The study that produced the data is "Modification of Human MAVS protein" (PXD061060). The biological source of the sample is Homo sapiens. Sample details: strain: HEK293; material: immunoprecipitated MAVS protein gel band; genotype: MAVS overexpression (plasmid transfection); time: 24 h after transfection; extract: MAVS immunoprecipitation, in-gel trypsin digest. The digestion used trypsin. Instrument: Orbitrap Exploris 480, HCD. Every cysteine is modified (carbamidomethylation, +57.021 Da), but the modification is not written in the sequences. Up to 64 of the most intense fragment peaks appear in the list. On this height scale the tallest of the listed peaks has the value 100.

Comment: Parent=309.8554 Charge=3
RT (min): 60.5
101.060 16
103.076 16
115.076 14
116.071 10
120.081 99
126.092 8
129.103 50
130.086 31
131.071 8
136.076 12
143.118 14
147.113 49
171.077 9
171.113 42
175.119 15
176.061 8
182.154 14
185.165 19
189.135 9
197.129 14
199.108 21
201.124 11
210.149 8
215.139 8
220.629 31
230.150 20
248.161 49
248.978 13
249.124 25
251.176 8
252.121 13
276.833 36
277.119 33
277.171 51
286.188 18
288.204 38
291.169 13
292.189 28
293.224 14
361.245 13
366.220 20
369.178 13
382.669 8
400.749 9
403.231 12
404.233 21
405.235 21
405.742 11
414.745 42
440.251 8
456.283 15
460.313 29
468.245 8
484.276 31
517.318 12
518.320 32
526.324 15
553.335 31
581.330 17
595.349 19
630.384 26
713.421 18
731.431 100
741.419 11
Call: VAATIPLDK
Estimated confidence: 80%
Other contenders: something else (prob. 20%)
Neutral mass: 926.544 Da
Fragment assignments: 129.103 -> y1-H2O, 130.086 -> y1-NH3, 143.118 -> a2, 147.113 -> y1, 171.113 -> b2, 276.833 -> y8+++, 405.742 -> y8-H2O++, 414.745 -> y8++, 456.283 -> b5, 553.335 -> b6